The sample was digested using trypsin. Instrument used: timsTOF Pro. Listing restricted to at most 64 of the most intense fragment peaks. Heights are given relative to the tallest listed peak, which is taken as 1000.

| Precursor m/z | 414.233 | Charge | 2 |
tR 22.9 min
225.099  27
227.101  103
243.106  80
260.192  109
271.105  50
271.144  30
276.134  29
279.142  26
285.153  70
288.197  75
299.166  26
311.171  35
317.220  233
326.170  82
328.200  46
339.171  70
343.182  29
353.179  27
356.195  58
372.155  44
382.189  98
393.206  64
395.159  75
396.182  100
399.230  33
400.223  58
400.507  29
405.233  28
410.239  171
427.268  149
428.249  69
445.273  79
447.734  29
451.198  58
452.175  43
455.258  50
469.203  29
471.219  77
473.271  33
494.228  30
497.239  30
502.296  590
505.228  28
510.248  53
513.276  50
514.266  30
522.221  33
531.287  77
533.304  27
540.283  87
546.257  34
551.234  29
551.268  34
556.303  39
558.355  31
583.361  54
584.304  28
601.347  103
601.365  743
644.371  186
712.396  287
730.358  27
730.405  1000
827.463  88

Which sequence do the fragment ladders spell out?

The precursor at m/z 414.233 with charge 2+ has a neutral mass of 826.451 Da.

From a start of water plus a proton (19.018), the y ions read from the C-terminal end:
y2 260.192: +241.174 = a gap that could be K + L/I
y3 317.220: +57.028 = G
y4 445.273: +128.053 = Q
y5 502.296: +57.023 = G
y6 601.365: +99.069 = V
y7 730.405: +129.040 = E
Delta mass, final y ion to intact peptide (MH+): 97.05 = P

b ladder, read from the N-terminal end, beginning with a proton (1.007):
b2 227.101: +226.094 = a gap that could be E + P
b3 326.170: +99.069 = V

Combined: PEVGQG[241.174]. These steps give only the mass of each gap.

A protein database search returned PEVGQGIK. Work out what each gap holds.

241.174 Da is IK, whose residues add up to 241.179.
Peptide mass: 826.455 Da (calculated).

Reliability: 99%
Fragment assignments: 260.192 [y2], 317.220 [y3], 445.273 [y4], 502.296 [y5], 601.365 [y6], 730.405 [y7], 227.101 [b2], 326.170 [b3], 427.268 [y4-H2O], 428.249 [y4-NH3], 712.396 [y7-H2O], 494.228 [b5-NH3], 405.233 [prec-H2O^2], 827.463 [prec], 243.106 [GQG internal], 285.153 [VGQ internal]